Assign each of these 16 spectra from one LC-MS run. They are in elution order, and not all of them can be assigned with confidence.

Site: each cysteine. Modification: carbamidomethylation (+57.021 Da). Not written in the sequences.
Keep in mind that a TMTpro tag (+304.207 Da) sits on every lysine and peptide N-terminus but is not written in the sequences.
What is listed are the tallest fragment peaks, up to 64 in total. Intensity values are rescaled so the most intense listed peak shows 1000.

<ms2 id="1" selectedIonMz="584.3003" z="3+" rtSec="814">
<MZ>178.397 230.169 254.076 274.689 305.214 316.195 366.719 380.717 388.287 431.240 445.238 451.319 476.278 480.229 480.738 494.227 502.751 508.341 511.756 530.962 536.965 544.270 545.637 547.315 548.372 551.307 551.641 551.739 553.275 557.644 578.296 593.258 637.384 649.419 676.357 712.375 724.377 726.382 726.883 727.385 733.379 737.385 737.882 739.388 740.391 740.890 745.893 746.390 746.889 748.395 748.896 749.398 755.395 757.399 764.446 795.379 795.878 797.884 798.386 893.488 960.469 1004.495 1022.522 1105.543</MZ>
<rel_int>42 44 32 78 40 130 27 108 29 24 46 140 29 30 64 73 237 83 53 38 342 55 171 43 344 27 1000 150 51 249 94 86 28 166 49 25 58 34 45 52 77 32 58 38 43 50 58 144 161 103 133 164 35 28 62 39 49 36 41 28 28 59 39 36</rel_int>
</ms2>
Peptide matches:
1. RTS(ph)EEDTPK: 80%
2. RT(ph)SEEDTPK: 15%
These differ only in where the modification sits.
Neutral mass: 1749.879 Da
Fragment assignments, assuming the first:
274.689 y2++
305.214 intact tag
316.195 b3-H3PO4++
380.717 b4-H3PO4++
445.238 b5-H3PO4++
451.319 y1+
494.227 b5++
502.751 b6-H3PO4++
548.372 y2+
551.641 parent-H3PO4+++
551.739 b6++
553.275 b7-H3PO4++
578.296 parent-H2O+++
593.258 b7-H2O++
649.419 y3+
764.446 y4+
893.488 y5+
1004.495 b6-H3PO4+
1022.522 y6+
1105.543 b7-H3PO4+

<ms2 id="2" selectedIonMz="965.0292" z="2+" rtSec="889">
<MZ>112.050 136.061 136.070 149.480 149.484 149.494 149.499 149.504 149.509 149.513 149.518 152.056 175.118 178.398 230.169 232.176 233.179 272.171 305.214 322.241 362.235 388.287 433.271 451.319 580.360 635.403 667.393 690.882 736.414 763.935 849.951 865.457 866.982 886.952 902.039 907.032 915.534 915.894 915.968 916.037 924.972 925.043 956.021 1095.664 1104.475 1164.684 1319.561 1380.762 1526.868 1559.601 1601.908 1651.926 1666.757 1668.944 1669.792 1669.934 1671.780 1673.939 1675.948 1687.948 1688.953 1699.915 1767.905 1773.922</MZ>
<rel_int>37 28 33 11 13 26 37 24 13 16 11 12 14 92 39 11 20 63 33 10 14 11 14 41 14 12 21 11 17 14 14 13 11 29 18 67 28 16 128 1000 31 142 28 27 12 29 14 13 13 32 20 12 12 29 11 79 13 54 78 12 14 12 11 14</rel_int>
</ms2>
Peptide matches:
1. GATKES(ph)SEK: 98%
Modified residues: phosphorylation on S6; Precursor error: +0.0 ppm; Bonds covered: 6 of 8; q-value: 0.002; Neutral mass: 1928.044 Da
Fragment assignments:
305.214 intact tag
362.235 b1+
433.271 b2+
451.319 y1+
580.360 y2+
667.393 y3+
690.882 b8-H3PO4++
736.414 y4-H3PO4+
865.457 y5-H3PO4+
916.037 parent-H3PO4++
956.021 parent-H2O++
1095.664 b5+
1164.684 b6-H3PO4+
1380.762 b8-H3PO4+

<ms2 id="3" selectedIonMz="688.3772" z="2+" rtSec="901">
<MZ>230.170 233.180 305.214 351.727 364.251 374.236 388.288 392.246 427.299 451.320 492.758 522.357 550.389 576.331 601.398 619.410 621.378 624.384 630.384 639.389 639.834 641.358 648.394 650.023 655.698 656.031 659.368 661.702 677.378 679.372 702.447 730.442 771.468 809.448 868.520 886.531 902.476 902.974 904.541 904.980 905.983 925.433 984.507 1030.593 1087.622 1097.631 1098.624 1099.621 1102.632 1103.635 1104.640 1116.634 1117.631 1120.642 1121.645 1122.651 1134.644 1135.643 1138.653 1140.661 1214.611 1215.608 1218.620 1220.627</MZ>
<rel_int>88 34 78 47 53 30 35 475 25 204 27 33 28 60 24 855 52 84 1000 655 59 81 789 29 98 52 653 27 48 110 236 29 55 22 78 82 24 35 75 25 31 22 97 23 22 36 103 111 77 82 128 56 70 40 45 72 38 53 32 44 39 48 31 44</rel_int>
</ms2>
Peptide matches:
1. SPST(ph)PAK: 99%
Modified residues: phosphorylation on T4; Precursor error: -0.5 ppm; Bonds covered: 5 of 6; Neutral mass: 1374.740 Da
Fragment assignments:
305.214 intact tag
351.727 y4-H3PO4++
364.251 a1+
392.246 b1+
451.320 y1+
492.758 y6++
522.357 y2+
576.331 b3+
601.398 y3-H2O+
619.410 y3+
639.389 parent-H3PO4++
659.368 b4-H3PO4+
679.372 parent-H2O++
702.447 y4-H3PO4+
886.531 y6-H3PO4+
925.433 b6+
984.507 y6+

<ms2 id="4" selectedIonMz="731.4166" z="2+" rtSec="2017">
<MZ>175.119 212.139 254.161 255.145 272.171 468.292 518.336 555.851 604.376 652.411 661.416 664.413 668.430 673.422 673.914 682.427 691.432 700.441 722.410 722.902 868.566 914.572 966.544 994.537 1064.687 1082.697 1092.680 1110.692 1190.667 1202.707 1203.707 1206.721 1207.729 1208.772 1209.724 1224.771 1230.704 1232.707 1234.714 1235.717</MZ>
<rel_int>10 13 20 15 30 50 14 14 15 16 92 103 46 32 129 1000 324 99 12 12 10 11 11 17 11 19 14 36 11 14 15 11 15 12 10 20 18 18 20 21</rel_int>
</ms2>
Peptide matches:
1. GRLS(ph)PVPVPR: 99%
Modified residues: phosphorylation on S4; Precursor error: -0.2 ppm; Bonds covered: 5 of 9; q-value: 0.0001; Neutral mass: 1460.819 Da
Fragment assignments:
175.119 y1+
254.161 y2-H2O+
255.145 y2-NH3+
272.171 y2+
468.292 y4+
518.336 b2+
664.413 y6+
682.427 parent-H3PO4++
700.441 b4-H3PO4+
722.410 parent-H2O++
722.902 parent-NH3++
966.544 a6+
994.537 b6+
1092.680 b8-H3PO4+
1190.667 b8+

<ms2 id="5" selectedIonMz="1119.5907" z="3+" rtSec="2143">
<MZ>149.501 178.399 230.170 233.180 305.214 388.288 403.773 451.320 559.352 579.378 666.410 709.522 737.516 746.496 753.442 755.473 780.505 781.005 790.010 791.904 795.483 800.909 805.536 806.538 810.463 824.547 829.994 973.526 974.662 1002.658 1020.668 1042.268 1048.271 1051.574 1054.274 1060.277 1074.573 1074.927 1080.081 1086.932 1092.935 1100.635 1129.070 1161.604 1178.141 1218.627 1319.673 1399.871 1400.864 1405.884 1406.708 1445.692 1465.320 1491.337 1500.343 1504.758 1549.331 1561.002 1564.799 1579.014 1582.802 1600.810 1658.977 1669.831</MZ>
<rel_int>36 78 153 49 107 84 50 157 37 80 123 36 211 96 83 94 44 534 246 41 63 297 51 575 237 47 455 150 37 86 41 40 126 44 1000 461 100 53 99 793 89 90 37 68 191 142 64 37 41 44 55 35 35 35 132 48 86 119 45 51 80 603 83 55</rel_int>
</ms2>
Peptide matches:
1. KS(ph)PVGKS(ph)PPSTGSTYGSSQK: 99%
Modified residues: phosphorylation on S2 and phosphorylation on S7; Precursor error: -2.1 ppm; Bonds covered: 15 of 19; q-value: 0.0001; Neutral mass: 3355.750 Da
Fragment assignments:
305.214 intact tag
403.773 b2-H3PO4++
451.320 y1+
579.378 y2+
666.410 y3+
709.522 a1+
737.516 b1+
746.496 b6-H3PO4++
753.442 y4+
791.904 y13-H2O++
795.483 b6++
800.909 y13++
806.538 b2-H3PO4+
810.463 y5+
829.994 b7-H3PO4++
973.526 y6+
1002.658 b4-H3PO4+
1051.574 y15-H3PO4++
1074.573 y7+
1080.081 y16-H3PO4++
1086.932 parent-H3PO4+++
1100.635 b4+
1129.070 y16++
1161.604 y8+
1178.141 y18-H3PO4++
1218.627 y9+
1319.673 y10+
1406.708 y11+
1582.802 y13-H2O+
1600.810 y13+
1658.977 b7-H3PO4+
1669.831 y14-H3PO4+

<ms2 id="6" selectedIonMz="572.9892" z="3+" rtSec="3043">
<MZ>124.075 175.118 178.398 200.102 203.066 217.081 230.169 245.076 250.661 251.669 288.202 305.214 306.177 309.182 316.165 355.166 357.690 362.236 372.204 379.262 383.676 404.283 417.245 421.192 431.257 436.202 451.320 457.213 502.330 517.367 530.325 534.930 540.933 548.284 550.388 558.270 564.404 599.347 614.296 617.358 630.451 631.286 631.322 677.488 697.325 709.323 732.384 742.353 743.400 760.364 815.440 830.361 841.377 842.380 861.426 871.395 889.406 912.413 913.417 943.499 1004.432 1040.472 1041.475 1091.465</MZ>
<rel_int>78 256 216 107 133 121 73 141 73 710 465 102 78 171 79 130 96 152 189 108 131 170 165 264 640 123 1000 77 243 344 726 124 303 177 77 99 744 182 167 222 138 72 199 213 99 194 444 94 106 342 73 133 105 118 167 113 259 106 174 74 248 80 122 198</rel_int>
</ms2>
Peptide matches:
1. GS(ph)PTGGAQLLK: 99%
Modified residues: phosphorylation on S2; Precursor error: -0.6 ppm; Bonds covered: 6 of 10; Neutral mass: 1715.946 Da
Fragment assignments:
305.214 intact tag
362.236 b1+
431.257 b2-H3PO4+
451.320 y1+
564.404 y2+
677.488 y3+
709.323 b4-H2O+
743.400 b6-H3PO4+
841.377 b6+
912.413 b7+
1040.472 b8+

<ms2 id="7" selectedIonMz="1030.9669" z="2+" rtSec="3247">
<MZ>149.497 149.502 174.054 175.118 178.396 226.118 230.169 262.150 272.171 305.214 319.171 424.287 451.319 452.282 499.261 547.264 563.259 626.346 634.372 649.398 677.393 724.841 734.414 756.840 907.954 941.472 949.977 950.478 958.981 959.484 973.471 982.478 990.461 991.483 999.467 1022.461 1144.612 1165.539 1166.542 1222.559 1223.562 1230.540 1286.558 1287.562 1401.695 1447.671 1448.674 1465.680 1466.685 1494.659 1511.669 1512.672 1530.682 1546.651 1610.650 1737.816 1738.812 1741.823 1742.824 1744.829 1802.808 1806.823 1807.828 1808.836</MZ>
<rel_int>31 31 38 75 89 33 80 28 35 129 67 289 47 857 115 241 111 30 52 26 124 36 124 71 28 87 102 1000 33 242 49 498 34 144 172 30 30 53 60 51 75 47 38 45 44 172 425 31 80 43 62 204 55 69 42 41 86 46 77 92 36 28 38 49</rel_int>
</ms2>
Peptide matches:
1. FPQGPPS(ph)QM(ox)GSPMGSR: 60%
2. FPQGPPSQMGS(ph)PM(ox)GSR: 25%
3. FPQGPPS(ph)QMGSPM(ox)GSR: 15%
These differ only in where the modification sits.
Neutral mass: 2059.919 Da
Fragment assignments, assuming the first:
175.118 y1+
262.150 y2+
305.214 intact tag
319.171 y3+
424.287 a1+
452.282 b1+
547.264 y5+
649.398 a3+
677.393 b3+
734.414 b4+
1286.558 y13-H3PO4+
1287.562 y13-H3PO4+ iso1
1511.669 y15-H3PO4+

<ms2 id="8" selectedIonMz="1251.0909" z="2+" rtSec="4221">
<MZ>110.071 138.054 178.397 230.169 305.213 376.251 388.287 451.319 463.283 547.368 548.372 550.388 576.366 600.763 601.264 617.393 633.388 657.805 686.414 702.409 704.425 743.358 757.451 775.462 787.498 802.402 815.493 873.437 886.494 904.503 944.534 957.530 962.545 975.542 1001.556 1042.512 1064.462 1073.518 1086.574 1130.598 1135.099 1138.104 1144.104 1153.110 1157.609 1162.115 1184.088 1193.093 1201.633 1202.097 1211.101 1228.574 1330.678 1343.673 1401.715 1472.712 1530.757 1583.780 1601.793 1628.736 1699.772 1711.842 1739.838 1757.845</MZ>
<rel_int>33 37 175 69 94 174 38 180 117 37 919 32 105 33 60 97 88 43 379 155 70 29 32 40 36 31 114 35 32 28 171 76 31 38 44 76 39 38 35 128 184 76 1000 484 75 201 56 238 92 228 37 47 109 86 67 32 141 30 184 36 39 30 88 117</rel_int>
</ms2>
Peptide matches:
1. ASLGS(ph)LEGEAEAEASS(ph)PK: 98%
Modified residues: phosphorylation on S5 and phosphorylation on S16; Precursor error: +1.6 ppm; Bonds covered: 11 of 17; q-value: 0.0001; Neutral mass: 2500.167 Da
Fragment assignments:
305.213 intact tag
376.251 b1+
451.319 y1+
463.283 b2+
548.372 y2+
576.366 b3+
617.393 y3-H3PO4+
633.388 b4+
702.409 b5-H3PO4+
704.425 y4-H3PO4+
775.462 y5-H3PO4+
802.402 y4+
815.493 b6-H3PO4+
873.437 y5+
904.503 y6-H3PO4+
944.534 b7-H3PO4+
975.542 y7-H3PO4+
1001.556 b8-H3PO4+
1042.512 b7+
1073.518 y7+
1130.598 b9-H3PO4+
1201.633 b10-H3PO4+
1202.097 parent-H3PO4++
1228.574 b9+
1330.678 b11-H3PO4+
1401.715 b12-H3PO4+
1530.757 b13-H3PO4+
1601.793 b14-H3PO4+
1628.736 b13+
1699.772 b14+

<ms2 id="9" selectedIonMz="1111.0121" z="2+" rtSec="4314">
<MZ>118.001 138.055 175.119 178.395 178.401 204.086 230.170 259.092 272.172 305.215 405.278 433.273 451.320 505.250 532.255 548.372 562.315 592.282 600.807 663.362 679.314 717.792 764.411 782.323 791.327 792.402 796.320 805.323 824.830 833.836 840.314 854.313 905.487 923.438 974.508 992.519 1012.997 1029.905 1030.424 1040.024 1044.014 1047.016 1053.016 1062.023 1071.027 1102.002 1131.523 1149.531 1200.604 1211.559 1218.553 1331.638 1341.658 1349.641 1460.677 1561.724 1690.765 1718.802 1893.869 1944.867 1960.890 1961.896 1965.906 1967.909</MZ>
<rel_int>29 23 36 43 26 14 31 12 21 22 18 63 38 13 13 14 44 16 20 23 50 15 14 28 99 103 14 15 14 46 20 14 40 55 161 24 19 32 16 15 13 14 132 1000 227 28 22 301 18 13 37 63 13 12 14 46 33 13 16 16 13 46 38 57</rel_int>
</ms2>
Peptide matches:
1. QETELS(ph)PEMISSGSWR: 99%
Modified residues: phosphorylation on S6; Precursor error: +0.1 ppm; Bonds covered: 11 of 15; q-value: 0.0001; Neutral mass: 2220.010 Da
Fragment assignments:
175.119 y1+
305.215 intact tag
405.278 a1+
433.273 b1+
505.250 y4+
562.315 b2+
592.282 y5+
663.362 b3+
679.314 y6+
764.411 a4+
792.402 b4+
905.487 b5+
923.438 y8+
974.508 b6-H3PO4+
1062.023 parent-H3PO4++
1102.002 parent-H2O++
1131.523 y10-H2O+
1149.531 y10+
1200.604 b8-H3PO4+
1218.553 y11-H3PO4+
1331.638 b9-H3PO4+
1460.677 y13-H3PO4+
1561.724 y14-H3PO4+
1690.765 y15-H3PO4+

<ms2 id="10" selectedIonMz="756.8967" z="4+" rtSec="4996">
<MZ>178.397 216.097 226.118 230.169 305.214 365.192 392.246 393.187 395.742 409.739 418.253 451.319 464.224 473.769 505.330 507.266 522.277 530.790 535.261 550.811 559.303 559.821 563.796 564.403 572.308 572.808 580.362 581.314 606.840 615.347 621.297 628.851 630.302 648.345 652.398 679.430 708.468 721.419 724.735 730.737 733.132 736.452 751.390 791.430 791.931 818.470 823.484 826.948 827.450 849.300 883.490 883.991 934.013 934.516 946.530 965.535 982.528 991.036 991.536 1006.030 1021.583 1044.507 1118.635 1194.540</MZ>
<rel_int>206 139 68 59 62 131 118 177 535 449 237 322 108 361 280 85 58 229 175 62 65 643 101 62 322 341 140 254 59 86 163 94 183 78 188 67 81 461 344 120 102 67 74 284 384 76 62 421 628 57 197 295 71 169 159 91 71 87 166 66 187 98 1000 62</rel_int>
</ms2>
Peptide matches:
1. SLFS(ph)PQNTLAAPTGHPPTSGVEK: 99%
Modified residues: phosphorylation on S4; Precursor error: -1.2 ppm; Bonds covered: 15 of 22; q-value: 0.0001; Neutral mass: 3023.558 Da
Fragment assignments:
216.097 NT internal
226.118 PQ internal
305.214 intact tag
392.246 b1+
393.187 PTGH internal
451.319 y1+
505.330 b2+
550.811 y8-H2O++
559.821 y8++
580.362 y2+
648.345 y10-NH3++
652.398 b3+
679.430 y3+
721.419 b4-H3PO4+
736.452 y4+
791.430 y13++
791.931 y13++ iso1
818.470 b5-H3PO4+
823.484 y5+
826.948 y14++
827.450 y14++ iso1
883.490 y15++
883.991 y15++ iso1
934.013 y16++
946.530 b6-H3PO4+
982.528 y17-NH3++
991.036 y17++
991.536 y17++ iso1
1021.583 y7+
1044.507 b6+
1118.635 y8+

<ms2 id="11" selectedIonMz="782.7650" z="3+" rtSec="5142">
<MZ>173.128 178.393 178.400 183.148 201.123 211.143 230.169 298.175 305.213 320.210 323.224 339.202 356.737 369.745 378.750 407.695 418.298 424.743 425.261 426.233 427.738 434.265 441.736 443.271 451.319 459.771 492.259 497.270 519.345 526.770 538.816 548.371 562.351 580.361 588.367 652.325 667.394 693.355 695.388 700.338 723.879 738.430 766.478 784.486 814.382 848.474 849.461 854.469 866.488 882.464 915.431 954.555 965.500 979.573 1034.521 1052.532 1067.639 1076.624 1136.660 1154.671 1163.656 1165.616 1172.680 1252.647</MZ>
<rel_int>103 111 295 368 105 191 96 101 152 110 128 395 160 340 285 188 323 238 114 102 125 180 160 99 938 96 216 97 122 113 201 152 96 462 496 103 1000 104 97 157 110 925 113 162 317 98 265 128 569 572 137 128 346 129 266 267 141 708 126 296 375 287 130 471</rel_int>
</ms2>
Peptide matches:
1. LTS(ph)PVTSISPIQASEK: 99%
Modified residues: phosphorylation on S3; Precursor error: -0.4 ppm; Bonds covered: 11 of 15; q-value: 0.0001; Neutral mass: 2345.273 Da
Fragment assignments:
173.128 VT-CO internal
183.148 PI-CO internal
201.123 VT internal
211.143 PI internal
298.175 PVT internal
305.213 intact tag
339.202 PIQ internal
418.298 b1+
424.743 y5-H2O++
426.233 SPIQ internal
451.319 y1+
497.270 PIQAS internal
519.345 b2+
538.816 y7++
562.351 y2-H2O+
580.361 y2+
588.367 b3-H3PO4+
667.394 y3+
738.430 y4+
784.486 b5-H3PO4+
848.474 y5-H2O+
849.461 y5-NH3+
854.469 a5+
866.488 y5+
882.464 b5+
965.500 b6-H2O+
979.573 y6+
1052.532 b7-H2O+
1076.624 y7+
1163.656 y8+
1165.616 b8-H2O+
1172.680 b9-H3PO4+
1252.647 b9-H2O+

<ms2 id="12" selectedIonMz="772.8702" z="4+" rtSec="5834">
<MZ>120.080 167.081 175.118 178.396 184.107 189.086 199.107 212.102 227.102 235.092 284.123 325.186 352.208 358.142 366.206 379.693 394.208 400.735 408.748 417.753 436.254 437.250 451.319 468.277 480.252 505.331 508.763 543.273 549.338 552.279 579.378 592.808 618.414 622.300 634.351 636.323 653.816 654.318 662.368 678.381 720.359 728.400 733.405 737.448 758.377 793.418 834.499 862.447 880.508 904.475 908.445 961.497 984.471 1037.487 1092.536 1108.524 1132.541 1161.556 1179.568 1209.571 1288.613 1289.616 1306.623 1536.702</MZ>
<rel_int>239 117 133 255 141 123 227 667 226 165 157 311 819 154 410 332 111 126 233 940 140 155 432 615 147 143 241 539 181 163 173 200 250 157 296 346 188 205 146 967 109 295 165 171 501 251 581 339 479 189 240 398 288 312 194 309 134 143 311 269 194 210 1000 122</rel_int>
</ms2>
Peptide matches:
1. YPS(ph)PPMGSVSAPNLPTAEDNLEYVR: 90%
Modified residues: phosphorylation on S3; Precursor error: -2.2 ppm; Bonds covered: 9 of 24; Neutral mass: 3087.452 Da
Fragment assignments:
175.118 y1+
325.186 PNL internal
437.250 y3+
468.277 b1+
634.351 b3-H3PO4+
653.816 y11++
654.318 y11++ iso1
758.377 y13-H2O++
793.418 y6+
908.445 y7+
1037.487 y8+
1108.524 y9+
1209.571 y10+
1288.613 y11-H2O+
1289.616 y11-H2O+ iso1
1306.623 y11+

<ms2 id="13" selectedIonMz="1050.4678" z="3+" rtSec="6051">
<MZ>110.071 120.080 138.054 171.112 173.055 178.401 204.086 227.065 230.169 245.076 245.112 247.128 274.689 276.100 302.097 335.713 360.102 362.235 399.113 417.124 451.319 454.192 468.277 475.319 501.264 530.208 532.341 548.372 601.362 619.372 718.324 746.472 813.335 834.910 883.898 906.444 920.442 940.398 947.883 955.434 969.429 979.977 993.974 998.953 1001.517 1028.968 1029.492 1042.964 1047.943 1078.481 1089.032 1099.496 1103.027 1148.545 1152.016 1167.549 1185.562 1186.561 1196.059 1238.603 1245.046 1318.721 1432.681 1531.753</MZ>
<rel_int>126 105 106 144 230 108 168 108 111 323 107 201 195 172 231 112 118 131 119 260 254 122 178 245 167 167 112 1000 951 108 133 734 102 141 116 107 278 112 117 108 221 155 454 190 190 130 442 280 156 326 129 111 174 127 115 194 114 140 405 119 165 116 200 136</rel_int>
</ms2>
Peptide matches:
1. GIGSPS(ph)TDASASDVHGNFAFEGIGDEDL: 60%
2. GIGS(ph)PSTDASASDVHGNFAFEGIGDEDL: 25%
3. GIGSPST(ph)DASASDVHGNFAFEGIGDEDL: 15%
These differ only in where the modification sits.
Neutral mass: 3148.382 Da
Fragment assignments, assuming the first:
110.071 Imm-H
120.080 Imm-F
171.112 IG internal
173.055 GD internal
227.065 DE-H2O internal
245.076 DE internal
247.128 y2+
302.097 GDE internal
360.102 DED internal
362.235 b1+
417.124 GDED internal
475.319 b2+
530.208 y5-H2O+
532.341 b3+
601.362 b4-H2O+
619.372 b4+
718.324 y7+
834.910 b15-H3PO4++
883.898 b15++
920.442 b17-H3PO4++
969.429 b17++
993.974 b18-H3PO4++
1001.517 b8-H3PO4+
1029.492 b19-H3PO4++
1042.964 b18++
1078.481 b19++
1099.496 b8+
1103.027 b20-H3PO4++
1152.016 b20++
1167.549 b21-H3PO4++
1196.059 b22-H3PO4++
1245.046 b22++
1432.681 b13-H3PO4+
1531.753 b14-H3PO4+

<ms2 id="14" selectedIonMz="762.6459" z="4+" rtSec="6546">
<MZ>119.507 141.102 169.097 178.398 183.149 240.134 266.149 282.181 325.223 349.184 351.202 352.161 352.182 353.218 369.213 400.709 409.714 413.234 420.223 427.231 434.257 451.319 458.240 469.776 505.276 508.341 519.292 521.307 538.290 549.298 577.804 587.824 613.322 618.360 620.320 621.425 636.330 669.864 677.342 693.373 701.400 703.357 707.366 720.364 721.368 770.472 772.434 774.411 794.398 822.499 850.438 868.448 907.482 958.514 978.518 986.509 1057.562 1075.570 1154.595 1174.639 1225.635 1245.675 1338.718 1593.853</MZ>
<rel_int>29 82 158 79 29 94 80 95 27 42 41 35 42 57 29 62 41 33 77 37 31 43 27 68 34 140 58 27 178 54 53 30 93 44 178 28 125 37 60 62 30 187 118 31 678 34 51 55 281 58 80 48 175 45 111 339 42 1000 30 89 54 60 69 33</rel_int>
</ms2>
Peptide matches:
1. EGETPPAPAALSS(ph)PLAVPALSASSLSSR: 85%
2. EGETPPAPAALS(ph)SPLAVPALSASSLSSR: 15%
These differ only in where the modification sits.
Modified residues: phosphorylation on S13; Precursor error: -0.1 ppm; Bonds covered: 17 of 27; Neutral mass: 3046.554 Da
Fragment assignments, assuming the first:
141.102 PA-CO internal
169.097 PA internal
240.134 APA internal
266.149 y5-H2O++
282.181 PLA internal
349.184 y3+
353.218 PAAL internal
369.213 PALS internal
434.257 b1+
505.276 PPAPAA internal
521.307 PAPAAL internal
538.290 y11++
549.298 y5+
587.824 y12++
620.320 b3+
636.330 y6+
693.373 a4+
703.357 b4-H2O+
707.366 y7+
721.368 b4+
794.398 y8+
907.482 y9+
958.514 a7+
978.518 y10+
986.509 b7+
1057.562 y11-H2O+
1075.570 y11+
1154.595 b9+
1174.639 y12+
1225.635 b10+
1245.675 y13+
1338.718 b11+

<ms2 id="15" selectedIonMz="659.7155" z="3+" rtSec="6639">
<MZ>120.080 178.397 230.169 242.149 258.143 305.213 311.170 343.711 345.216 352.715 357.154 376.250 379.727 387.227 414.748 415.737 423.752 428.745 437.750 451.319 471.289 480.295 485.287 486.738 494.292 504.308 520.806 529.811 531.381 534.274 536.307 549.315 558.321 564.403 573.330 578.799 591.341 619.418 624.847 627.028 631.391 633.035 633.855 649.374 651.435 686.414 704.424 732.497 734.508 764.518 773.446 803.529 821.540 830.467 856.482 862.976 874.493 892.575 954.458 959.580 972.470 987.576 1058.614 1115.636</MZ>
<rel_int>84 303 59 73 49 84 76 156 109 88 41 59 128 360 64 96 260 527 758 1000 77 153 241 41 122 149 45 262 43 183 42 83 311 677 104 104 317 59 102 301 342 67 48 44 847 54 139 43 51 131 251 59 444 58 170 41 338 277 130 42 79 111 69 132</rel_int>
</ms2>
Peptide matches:
1. AGASIS(ph)TLAGLSLK: 95%
Modified residues: phosphorylation on S6; Precursor error: +2.1 ppm; Bonds covered: 11 of 13; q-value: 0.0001; Neutral mass: 1976.125 Da
Fragment assignments:
242.149 LAG internal
258.143 GLS internal
305.213 intact tag
376.250 b1+
451.319 y1+
504.308 b3+
564.403 y2+
573.330 b4-H2O+
591.341 b4+
651.435 y3+
686.414 b5-H2O+
704.424 b5+
764.518 y4+
773.446 b6-H3PO4+
803.529 y5-H2O+
821.540 y5+
874.493 b7-H3PO4+
892.575 y6+
954.458 b7-H2O+
972.470 b7+
987.576 b8-H3PO4+
1058.614 b9-H3PO4+
1115.636 b10-H3PO4+

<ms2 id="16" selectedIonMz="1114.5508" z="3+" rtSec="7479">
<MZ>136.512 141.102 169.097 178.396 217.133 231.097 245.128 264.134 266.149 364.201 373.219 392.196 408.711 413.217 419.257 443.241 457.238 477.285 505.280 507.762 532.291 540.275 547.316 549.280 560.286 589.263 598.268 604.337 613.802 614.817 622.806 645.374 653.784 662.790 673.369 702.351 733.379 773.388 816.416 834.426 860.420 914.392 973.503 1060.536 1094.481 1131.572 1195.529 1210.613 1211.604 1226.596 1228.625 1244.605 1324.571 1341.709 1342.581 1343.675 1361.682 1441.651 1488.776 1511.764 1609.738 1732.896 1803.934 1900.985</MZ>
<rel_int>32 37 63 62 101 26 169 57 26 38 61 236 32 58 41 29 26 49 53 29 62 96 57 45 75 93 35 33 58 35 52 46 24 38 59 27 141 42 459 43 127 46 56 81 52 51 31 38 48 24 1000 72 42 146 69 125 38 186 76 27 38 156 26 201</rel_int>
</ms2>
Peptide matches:
1. NQGET(ph)PTTEVPAPFFLPASLSANNTPTR: 98%
Modified residues: phosphorylation on T5; Precursor error: +0.1 ppm; Bonds covered: 19 of 27; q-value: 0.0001; Neutral mass: 3340.631 Da
Fragment assignments:
141.102 PA-CO internal
169.097 PA internal
217.133 PF-CO internal
231.097 TE internal
245.128 PF internal
266.149 PAP internal
373.219 y3+
392.196 PFF internal
413.217 PAPF internal
419.257 b1+
457.238 y4-NH3+
505.280 PFFL internal
547.316 b2+
560.286 PAPFF internal
604.337 b3+
614.817 y12++
673.369 PAPFFL internal
702.351 y6+
733.379 b4+
773.388 y7+
816.416 b5-H3PO4+
860.420 y8+
914.392 b5+
973.503 y9+
1060.536 y10+
1094.481 b7-H2O+
1131.572 y11+
1195.529 b8-H2O+
1210.613 y12-H2O+
1211.604 y12-NH3+
1228.625 y12+
1244.605 b9-H3PO4+
1324.571 b9-H2O+
1341.709 y13+
1342.581 b9+
1343.675 b10-H3PO4+
1441.651 b10+
1488.776 y14+
1511.764 b12-H3PO4+
1609.738 b12+
1732.896 y16+
1803.934 y17+
1900.985 y18+

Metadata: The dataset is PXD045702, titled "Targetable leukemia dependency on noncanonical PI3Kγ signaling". The sample was obtained from Homo sapiens. Urea lysis, reduction/alkylation, LysC/trypsin digestion, TMTpro-18plex labelling, Fe-NTA phosphopeptide enrichment (mini-phos), StageTip desalting; nanoLC on Accucore C18 column, Orbitrap Fusion Lumos with FAIMSpro, high-resolution MS2. The sample: extract: phosphopeptide enrichment (Fe-NTA). Enzymatic digestion was performed using trypsin. Fragment spectra were generated by HCD and measured on Orbitrap Fusion Lumos.